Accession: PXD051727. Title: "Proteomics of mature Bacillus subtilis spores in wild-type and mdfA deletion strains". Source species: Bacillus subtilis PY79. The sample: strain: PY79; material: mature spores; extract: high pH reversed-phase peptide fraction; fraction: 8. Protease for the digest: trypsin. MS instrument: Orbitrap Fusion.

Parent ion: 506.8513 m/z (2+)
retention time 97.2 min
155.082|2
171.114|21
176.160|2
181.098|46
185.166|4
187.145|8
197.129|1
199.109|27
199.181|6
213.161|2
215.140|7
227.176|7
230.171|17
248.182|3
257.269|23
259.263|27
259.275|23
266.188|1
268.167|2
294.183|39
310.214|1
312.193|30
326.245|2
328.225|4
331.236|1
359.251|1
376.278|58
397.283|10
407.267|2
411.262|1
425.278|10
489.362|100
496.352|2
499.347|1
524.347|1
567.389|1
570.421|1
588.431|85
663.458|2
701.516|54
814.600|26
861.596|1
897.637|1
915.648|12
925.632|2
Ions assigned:
y1 +K[TMT6plex]: 376.278
y2 +L: 489.362
b4: 411.262
b5 +L: 524.347
y1-NH3: 359.251
a2: 213.161
a5: 496.352
int. VALL: 397.283
whole tag: 230.171
Interpretation: [Acetyl]-VVVALLK[TMT6plex]
Confidence in the match: low
Competing matches: [Acetyl]-VVAVLLK[TMT6plex] (low)